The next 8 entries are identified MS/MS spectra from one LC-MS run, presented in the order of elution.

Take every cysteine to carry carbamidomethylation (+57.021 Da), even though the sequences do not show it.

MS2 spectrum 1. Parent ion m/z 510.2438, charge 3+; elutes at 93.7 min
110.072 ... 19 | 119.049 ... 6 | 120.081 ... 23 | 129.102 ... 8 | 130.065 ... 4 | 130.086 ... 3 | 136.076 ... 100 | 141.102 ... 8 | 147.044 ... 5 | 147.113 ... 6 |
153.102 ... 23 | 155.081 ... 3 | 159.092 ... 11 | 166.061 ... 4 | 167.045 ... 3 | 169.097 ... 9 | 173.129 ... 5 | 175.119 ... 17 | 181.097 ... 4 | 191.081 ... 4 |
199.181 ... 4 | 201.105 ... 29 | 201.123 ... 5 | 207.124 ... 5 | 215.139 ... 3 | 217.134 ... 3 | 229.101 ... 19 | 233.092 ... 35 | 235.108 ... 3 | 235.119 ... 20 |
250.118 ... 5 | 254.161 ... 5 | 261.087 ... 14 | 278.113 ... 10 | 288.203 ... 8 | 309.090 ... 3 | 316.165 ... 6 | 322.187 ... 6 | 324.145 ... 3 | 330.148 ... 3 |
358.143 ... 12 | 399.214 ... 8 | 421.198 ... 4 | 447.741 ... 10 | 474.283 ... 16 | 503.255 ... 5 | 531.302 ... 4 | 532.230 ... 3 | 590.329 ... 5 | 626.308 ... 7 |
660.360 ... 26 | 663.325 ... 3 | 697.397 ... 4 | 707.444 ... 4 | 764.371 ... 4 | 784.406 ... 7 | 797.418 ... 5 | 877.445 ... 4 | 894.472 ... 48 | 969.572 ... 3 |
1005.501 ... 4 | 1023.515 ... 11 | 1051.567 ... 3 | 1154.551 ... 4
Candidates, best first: {"YNPMEPHWWIR": "confident"}
Monoisotopic mass: 1527.7081 Da | Mass error: +0.9 ppm | Intensity explained: 64% | Residues the ladder does not order: Y1-N2
Peak assignments: [(175.119, "y1"), (288.203, "y2"), (474.283, "y3"), (660.360, "y4"), (797.418, "y5"), (399.214, "y5^2"), (894.472, "y6"), (447.741, "y6^2"), (1023.515, "y7"), (1154.551, "y8"), (626.308, "y9^2"), (278.113, "b2"), (877.445, "y6-NH3"), (1005.501, "y7-H2O"), (503.255, "y7-H2O^2"), (261.087, "b2-NH3"), (358.143, "b3-NH3"), (250.118, "a2"), (201.105, "internal PM-CO"), (207.124, "internal PH-CO"), (229.101, "internal PM"), (235.119, "internal PH"), (324.145, "internal HW"), (421.198, "internal PHW"), (110.072, "imm(H)"), (136.076, "imm(Y)"), (159.092, "imm(W)")]

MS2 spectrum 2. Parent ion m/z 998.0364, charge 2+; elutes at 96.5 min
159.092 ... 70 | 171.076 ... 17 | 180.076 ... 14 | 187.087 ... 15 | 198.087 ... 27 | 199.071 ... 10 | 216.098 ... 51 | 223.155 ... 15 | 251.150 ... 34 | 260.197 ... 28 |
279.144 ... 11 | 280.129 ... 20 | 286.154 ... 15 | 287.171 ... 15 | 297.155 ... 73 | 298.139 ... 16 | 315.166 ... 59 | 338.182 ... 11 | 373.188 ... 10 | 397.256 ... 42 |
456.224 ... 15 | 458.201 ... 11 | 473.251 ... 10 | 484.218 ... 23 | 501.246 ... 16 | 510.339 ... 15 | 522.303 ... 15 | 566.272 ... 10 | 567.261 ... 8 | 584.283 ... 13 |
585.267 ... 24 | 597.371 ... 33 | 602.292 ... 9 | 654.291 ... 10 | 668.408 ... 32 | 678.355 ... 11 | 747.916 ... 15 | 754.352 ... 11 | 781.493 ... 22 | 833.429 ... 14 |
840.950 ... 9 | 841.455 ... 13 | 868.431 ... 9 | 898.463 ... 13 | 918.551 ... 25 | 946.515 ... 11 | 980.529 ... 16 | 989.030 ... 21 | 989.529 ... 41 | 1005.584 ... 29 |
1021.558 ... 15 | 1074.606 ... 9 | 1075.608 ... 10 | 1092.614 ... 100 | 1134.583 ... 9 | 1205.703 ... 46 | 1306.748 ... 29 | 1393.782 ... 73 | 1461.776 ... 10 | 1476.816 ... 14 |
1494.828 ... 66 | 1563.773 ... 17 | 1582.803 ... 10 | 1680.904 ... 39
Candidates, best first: {"QSVWTSTISSHLASLHLK": "confident"}
Monoisotopic mass: 1994.0585 Da | Mass error: -0.1 ppm | Intensity explained: 81% | Residues the ladder does not order: Q1-S2, L17-K18
Peak assignments: [(260.197, "y2"), (397.256, "y3"), (510.339, "y4"), (597.371, "y5"), (668.408, "y6"), (781.493, "y7"), (918.551, "y8"), (1005.584, "y9"), (1092.614, "y10"), (1205.703, "y11"), (1306.748, "y12"), (1393.782, "y13"), (1494.828, "y14"), (747.916, "y14^2"), (1680.904, "y15"), (840.950, "y15^2"), (216.098, "b2"), (315.166, "b3"), (501.246, "b4"), (602.292, "b5"), (1074.606, "y10-H2O"), (1476.816, "y14-H2O"), (198.087, "b2-H2O"), (199.071, "b2-NH3"), (297.155, "b3-H2O"), (298.139, "b3-NH3"), (484.218, "b4-NH3"), (584.283, "b5-H2O"), (585.267, "b5-NH3"), (287.171, "a3"), (473.251, "a4"), (989.030, "precursor-H2O^2"), (989.529, "precursor-NH3^2"), (223.155, "internal HL-CO"), (251.150, "internal HL"), (286.154, "internal VW"), (338.182, "internal SHL"), (373.188, "internal SVW"), (159.092, "imm(W)"), (841.455, "y15^2 iso1"), (1075.608, "y10-H2O iso1")]

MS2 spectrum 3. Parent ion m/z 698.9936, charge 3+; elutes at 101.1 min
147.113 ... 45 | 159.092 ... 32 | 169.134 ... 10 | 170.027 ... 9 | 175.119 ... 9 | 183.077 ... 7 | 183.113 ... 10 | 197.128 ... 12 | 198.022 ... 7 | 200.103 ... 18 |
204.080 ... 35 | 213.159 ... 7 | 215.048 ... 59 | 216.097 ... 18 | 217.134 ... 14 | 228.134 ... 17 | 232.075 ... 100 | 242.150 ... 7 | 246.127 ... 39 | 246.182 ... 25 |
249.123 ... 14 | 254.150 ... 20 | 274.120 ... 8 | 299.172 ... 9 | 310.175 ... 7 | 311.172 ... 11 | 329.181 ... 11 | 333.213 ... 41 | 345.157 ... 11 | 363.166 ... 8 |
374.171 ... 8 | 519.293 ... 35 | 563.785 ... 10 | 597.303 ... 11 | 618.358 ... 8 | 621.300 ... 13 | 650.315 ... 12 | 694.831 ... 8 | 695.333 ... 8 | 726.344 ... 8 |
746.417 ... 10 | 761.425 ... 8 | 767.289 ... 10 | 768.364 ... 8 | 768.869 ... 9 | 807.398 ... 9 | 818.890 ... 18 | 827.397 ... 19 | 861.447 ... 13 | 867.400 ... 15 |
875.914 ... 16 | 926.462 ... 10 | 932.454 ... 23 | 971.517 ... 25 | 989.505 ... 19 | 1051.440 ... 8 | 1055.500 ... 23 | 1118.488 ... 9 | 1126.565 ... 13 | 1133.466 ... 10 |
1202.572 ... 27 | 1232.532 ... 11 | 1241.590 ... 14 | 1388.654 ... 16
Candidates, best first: {"ACINTFFDHQDQVWSVK": "confident"}
Monoisotopic mass: 2093.9629 Da | Mass error: -1.9 ppm | Intensity explained: 62% | Residues the ladder does not order: A1-C2
Peak assignments: [(147.113, "y1"), (246.182, "y2"), (333.213, "y3"), (519.293, "y4"), (618.358, "y5"), (746.417, "y6"), (861.447, "y7"), (989.505, "y8"), (1126.565, "y9"), (563.785, "y9^2"), (1241.590, "y10"), (621.300, "y10^2"), (1388.654, "y11"), (694.831, "y11^2"), (768.364, "y12^2"), (818.890, "y13^2"), (875.914, "y14^2"), (932.454, "y15^2"), (232.075, "b2"), (345.157, "b3"), (867.400, "y14-NH3^2"), (204.080, "a2"), (216.097, "internal NT"), (228.134, "internal IN"), (246.127, "internal CI-CO"), (249.123, "internal TF"), (274.120, "internal CI"), (311.172, "internal INT-H2O"), (329.181, "internal INT"), (363.166, "internal NTF"), (159.092, "imm(W)"), (695.333, "y11^2 iso1"), (768.869, "y12^2 iso1")]
Another precursor seems to contribute: VPFEVTETWYK (2+, m/z 699.85): b2 197.128, y2 310.175, y4 597.303, y5 726.344, y6 827.397, y7 926.462, y8 1055.500, y9 1202.572

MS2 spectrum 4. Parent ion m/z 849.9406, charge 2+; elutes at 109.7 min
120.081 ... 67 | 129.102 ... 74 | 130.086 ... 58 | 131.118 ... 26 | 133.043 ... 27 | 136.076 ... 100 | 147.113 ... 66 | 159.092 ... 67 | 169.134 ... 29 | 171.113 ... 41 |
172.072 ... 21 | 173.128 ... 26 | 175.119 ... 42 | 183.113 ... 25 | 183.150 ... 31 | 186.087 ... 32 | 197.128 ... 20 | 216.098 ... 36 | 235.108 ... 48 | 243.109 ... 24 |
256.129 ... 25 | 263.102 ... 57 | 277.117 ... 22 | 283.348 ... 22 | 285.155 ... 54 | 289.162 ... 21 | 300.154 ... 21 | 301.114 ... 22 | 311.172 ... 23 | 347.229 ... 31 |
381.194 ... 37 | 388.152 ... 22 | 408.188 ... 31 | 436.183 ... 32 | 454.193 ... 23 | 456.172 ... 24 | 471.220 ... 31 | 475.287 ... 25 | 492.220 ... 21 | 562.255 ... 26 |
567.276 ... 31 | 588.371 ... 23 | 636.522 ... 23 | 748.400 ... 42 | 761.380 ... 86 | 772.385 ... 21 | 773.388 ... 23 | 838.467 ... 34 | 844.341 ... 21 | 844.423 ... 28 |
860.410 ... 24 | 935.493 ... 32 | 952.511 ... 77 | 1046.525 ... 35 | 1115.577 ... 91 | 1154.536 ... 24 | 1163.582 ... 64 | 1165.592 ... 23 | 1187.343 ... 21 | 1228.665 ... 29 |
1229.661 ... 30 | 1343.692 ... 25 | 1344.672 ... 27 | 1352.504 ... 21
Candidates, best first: {"LGNADLYNSYLQSLK": "confident"}
Monoisotopic mass: 1697.8625 Da | Mass error: +2.5 ppm | Intensity explained: 40% | Residues the ladder does not order: L1-G2, S9-Y10, S13-L14
Peak assignments: [(147.113, "y1"), (347.229, "y3"), (475.287, "y4"), (588.371, "y5"), (838.467, "y7"), (952.511, "y8"), (1115.577, "y9"), (1228.665, "y10"), (1343.692, "y11"), (171.113, "b2"), (285.155, "b3"), (471.220, "b5"), (129.102, "y1-H2O"), (130.086, "y1-NH3"), (454.193, "b5-NH3"), (567.276, "b6-NH3"), (243.109, "internal GNA"), (300.154, "internal ADL"), (301.114, "internal NAD"), (136.076, "imm(Y)"), (1229.661, "y10 iso1")]

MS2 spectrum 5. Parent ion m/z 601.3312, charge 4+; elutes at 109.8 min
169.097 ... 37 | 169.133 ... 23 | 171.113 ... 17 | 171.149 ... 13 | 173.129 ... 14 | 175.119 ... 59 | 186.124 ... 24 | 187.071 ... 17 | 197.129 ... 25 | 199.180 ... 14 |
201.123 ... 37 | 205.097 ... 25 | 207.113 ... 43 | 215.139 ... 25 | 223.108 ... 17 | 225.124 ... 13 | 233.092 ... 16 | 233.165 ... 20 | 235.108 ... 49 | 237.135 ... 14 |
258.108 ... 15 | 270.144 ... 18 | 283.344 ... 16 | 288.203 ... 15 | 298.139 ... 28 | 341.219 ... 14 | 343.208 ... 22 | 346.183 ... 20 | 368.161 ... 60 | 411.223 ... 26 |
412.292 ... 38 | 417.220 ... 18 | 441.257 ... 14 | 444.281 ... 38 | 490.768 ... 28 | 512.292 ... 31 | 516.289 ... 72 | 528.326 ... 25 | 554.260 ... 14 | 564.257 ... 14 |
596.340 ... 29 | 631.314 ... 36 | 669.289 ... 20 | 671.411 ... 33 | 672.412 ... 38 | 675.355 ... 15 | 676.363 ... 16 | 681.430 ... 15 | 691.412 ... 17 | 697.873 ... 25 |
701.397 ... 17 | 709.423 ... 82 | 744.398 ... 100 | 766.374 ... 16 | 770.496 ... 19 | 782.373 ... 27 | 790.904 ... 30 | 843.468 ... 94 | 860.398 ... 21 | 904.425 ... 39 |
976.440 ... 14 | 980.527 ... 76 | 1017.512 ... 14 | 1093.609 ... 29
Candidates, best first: {"LGKLPAELADATELHVLDVAGNR": "confident"}
Monoisotopic mass: 2401.2965 Da | Mass error: -0.3 ppm | Intensity explained: 50% | Residues the ladder does not order: L1-G2, K3-L4, P5-E7, A9-D10, A11-E13, G21-N22
Peak assignments: [(175.119, "y1"), (346.183, "y3"), (417.220, "y4"), (516.289, "y5"), (631.314, "y6"), (744.398, "y7"), (843.468, "y8"), (980.527, "y9"), (490.768, "y9^2"), (1093.609, "y10"), (697.873, "y13^2"), (790.904, "y15^2"), (171.113, "b2"), (412.292, "b4"), (709.423, "b7"), (691.412, "b7-H2O"), (681.430, "a7"), (169.097, "internal PA"), (186.124, "internal GK"), (187.071, "internal AD"), (237.135, "internal HV"), (258.108, "internal ADA"), (298.139, "internal PAE"), (411.223, "internal LPAE")]

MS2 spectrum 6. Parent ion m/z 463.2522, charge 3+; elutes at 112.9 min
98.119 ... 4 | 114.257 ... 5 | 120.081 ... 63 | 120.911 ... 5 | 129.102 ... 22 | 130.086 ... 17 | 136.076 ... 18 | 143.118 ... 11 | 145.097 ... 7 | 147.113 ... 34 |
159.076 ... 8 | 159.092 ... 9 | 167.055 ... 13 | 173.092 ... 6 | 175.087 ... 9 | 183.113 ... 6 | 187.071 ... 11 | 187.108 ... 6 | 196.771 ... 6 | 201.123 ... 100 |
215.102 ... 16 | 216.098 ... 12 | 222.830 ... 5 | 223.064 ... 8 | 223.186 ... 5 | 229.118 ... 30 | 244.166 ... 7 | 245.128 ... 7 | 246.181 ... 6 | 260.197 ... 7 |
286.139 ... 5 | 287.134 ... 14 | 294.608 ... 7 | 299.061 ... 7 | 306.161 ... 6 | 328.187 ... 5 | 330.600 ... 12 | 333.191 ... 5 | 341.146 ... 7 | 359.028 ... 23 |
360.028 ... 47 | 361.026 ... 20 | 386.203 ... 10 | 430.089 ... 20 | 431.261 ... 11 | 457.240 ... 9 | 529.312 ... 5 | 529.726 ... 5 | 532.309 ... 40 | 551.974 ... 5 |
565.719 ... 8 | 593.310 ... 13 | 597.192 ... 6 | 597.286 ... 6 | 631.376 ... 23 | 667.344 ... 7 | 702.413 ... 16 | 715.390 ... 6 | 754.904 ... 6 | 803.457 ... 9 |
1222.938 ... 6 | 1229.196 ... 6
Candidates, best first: {"DLVDAATAVTNAVK": "confident"}
Monoisotopic mass: 1386.7355 Da | Mass error: -0.5 ppm | Intensity explained: 41% | Residues the ladder does not order: D1-L2, D4-A6, N11-A12
Peak assignments: [(147.113, "y1"), (246.181, "y2"), (431.261, "y4"), (532.309, "y5"), (631.376, "y6"), (702.413, "y7"), (803.457, "y8"), (229.118, "b2"), (328.187, "b3"), (129.102, "y1-H2O"), (130.086, "y1-NH3"), (201.123, "a2"), (286.139, "internal VDA"), (287.134, "internal TNA"), (386.203, "internal AVTN")]

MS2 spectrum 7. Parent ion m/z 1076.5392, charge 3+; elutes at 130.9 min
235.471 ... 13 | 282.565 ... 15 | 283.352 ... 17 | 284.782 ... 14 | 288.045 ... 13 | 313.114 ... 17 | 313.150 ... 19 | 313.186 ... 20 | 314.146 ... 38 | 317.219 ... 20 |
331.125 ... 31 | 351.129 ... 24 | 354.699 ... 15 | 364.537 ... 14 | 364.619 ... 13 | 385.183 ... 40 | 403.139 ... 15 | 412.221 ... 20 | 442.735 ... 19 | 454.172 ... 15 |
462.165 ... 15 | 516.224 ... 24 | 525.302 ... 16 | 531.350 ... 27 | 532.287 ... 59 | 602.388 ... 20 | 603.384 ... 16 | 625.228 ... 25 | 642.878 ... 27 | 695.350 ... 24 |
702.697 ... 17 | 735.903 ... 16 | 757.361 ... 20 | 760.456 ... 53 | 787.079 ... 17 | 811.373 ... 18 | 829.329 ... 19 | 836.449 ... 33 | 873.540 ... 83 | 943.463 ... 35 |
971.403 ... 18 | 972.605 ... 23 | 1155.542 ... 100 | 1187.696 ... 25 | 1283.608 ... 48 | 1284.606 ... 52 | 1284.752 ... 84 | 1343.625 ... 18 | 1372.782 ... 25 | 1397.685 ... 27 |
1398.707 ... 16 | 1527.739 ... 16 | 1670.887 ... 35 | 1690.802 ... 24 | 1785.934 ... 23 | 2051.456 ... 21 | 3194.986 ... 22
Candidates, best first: {"ANQAIQMACQNLVDPDSSPSQVLSAATIVAK": "probable"}
Monoisotopic mass: 3226.5962 Da | Mass error: -0.1 ppm | Intensity explained: 45% | Residues the ladder does not order: A1-Q3, I5-M7, A8-L12, P15-S18, S20-Q21, S24-A25, T27-I28, V29-K31
Peak assignments: [(317.219, "y3"), (531.350, "y5"), (602.388, "y6"), (760.456, "y8"), (873.540, "y9"), (972.605, "y10"), (1187.696, "y12"), (1284.752, "y13"), (642.878, "y13^2"), (1670.887, "y17"), (1785.934, "y18"), (314.146, "b3"), (385.183, "b4"), (757.361, "b7"), (1343.625, "b12"), (811.373, "b8-NH3"), (971.403, "b9-NH3"), (313.150, "internal PSQ"), (313.186, "internal QAI"), (403.139, "internal CQN"), (412.221, "internal PSQV"), (516.224, "internal CQNL"), (525.302, "internal PSQVL")]

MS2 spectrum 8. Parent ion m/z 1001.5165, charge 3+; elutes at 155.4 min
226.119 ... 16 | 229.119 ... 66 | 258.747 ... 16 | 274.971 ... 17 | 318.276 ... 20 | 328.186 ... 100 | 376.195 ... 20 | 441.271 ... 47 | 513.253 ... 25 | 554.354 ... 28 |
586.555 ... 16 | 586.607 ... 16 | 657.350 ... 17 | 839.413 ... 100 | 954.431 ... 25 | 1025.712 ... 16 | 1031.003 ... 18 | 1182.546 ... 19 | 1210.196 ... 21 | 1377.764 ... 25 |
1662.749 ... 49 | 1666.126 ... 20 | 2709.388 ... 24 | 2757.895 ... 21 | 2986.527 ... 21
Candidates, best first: {"DLVILLFETALLSSGFTLDDPQTHSNR": "probable"}
Monoisotopic mass: 3001.5397 Da | Mass error: -4.0 ppm | Intensity explained: 58% | Residues the ladder does not order: D1-L2, L6-T17, L18-D19, P21-T23, S25-R27
Peak assignments: [(376.195, "y3"), (513.253, "y4"), (839.413, "y7"), (954.431, "y8"), (1182.546, "y10"), (229.119, "b2"), (328.186, "b3"), (441.271, "b4"), (554.354, "b5"), (226.119, "internal PQ")]

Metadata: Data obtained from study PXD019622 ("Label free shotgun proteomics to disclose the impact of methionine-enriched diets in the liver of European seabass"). Sample from Dicentrarchus labrax. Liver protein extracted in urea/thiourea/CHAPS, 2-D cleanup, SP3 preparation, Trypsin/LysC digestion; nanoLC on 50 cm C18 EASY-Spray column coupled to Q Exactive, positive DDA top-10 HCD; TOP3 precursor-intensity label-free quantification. The sample: material: liver; time: 85 days of feeding. The proteins underwent trypsin digestion. Run on Q Exactive.